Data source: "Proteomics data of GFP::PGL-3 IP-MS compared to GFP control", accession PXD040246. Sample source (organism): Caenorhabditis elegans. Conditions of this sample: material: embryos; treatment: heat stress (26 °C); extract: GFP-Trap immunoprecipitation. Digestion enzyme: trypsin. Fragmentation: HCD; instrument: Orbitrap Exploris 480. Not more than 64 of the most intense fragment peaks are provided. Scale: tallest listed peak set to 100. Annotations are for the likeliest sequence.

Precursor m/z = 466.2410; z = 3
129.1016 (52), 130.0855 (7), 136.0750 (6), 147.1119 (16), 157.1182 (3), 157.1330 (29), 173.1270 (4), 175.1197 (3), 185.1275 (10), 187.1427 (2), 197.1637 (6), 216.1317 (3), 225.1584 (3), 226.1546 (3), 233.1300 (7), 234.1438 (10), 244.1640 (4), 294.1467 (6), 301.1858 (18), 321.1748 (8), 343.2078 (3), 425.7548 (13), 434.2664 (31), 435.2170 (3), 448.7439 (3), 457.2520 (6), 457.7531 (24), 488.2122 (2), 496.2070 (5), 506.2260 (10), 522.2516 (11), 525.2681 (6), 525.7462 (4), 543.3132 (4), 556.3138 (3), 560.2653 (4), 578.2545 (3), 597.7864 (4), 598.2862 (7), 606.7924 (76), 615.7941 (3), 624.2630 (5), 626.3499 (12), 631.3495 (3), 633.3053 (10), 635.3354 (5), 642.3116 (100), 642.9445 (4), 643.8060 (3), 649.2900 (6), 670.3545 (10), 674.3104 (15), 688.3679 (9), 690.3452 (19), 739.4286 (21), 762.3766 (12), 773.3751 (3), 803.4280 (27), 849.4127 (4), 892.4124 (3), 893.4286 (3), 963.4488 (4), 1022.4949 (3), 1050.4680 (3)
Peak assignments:
147.11 y1
234.14 y2
321.17 y3
435.22 y4
522.25 y5
635.34 y6
525.27 y9 2+
606.79 y10 2+
642.31 y11 2+
185.13 b2
762.38 b6
129.10 y1-H2O
130.09 y1-NH3
216.13 y2-H2O
597.79 y10-H2O 2+
598.29 y10-NH3 2+
633.31 y11-H2O 2+
157.13 a2
578.25 internal YREE
136.08 Y immonium
Possible identities:
1) LAYREELSNSSK	99%
Modified residues: none
Formula: C59H97N17O22
Calculated monoisotopic mass: 1395.6994 Da
Precursor error: +1.3 ppm
Share of listed intensity explained: 53%
Bond coverage: 9 of 11
Source protein: Trimethylguanosine synthase (tgs-1, Q94013)
Protein positions: 554-565
Observed mass: 1395.701 Da
Order not fixed by the main ion series: R4-E6